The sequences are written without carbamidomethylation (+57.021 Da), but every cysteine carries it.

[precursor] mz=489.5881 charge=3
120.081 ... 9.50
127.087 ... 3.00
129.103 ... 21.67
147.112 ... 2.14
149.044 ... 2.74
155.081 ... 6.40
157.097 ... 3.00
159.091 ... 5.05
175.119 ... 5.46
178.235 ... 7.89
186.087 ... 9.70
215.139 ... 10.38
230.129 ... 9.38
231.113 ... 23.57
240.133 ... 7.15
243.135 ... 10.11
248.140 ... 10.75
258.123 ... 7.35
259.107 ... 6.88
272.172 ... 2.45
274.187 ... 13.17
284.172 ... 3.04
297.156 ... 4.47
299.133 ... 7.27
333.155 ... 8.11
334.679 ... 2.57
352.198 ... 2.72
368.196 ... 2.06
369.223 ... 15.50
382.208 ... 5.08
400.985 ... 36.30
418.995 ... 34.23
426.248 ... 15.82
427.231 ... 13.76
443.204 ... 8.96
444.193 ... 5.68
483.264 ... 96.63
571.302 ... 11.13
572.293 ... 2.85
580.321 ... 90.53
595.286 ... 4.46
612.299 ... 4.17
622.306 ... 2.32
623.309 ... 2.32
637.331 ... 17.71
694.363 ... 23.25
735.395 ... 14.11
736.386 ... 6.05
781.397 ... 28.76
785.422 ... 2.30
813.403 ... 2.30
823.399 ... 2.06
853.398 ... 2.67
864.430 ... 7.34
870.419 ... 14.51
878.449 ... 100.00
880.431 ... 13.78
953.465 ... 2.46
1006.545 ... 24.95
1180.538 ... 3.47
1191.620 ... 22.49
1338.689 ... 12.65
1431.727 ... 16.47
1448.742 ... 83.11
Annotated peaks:
175.119 y1 +R
272.172 y2 +P
369.223 y3 +P
426.248 y4 +G
483.264 y5 +G
580.321 y6 +P
637.331 y7 +G
694.363 y8 +G
781.397 y9 +S
878.449 y10 +P
1006.545 y11 +K
1191.620 y13 +GQ
1338.689 y14 +F
333.155 b3 +QFG
352.198 y3-NH3
258.123 b2-H2O
259.107 b2-NH3
443.204 b4-H2O
444.193 b4-NH3
571.302 b5-H2O
334.679 b6-H2O^2
870.419 b9-NH3
248.140 a2
127.087 int GP-CO
155.081 int GP
186.087 int GQ
299.133 int PSGG
120.081 F immonium
Leading candidate: QFGQKPSGGPGGPPR
Probability correct: 0.99
PTMs: none; Chemical formula: C64H99N21O19; Monoisotopic mass: 1465.7426 Da; Precursor mass error: -0.1 ppm; Intensity explained: 60%; Backbone bonds with an ion: 14 of 14; Measured neutral mass: 1465.742 Da; Residues the ladder does not order: none

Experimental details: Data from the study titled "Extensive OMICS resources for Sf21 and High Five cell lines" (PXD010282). The study's record names Spodoptera frugiperda and Trichoplusia ni. Sample details: strain: High Five; material: cells; extract: tryptic peptides, high pH reversed-phase prefractionated; method: MaxQuant Andromeda peak list, HCD FTMS. Enzyme used for proteolysis: trypsin. Peaks come from MaxQuant's processed lists, in which most multiply charged fragments are given as 1+.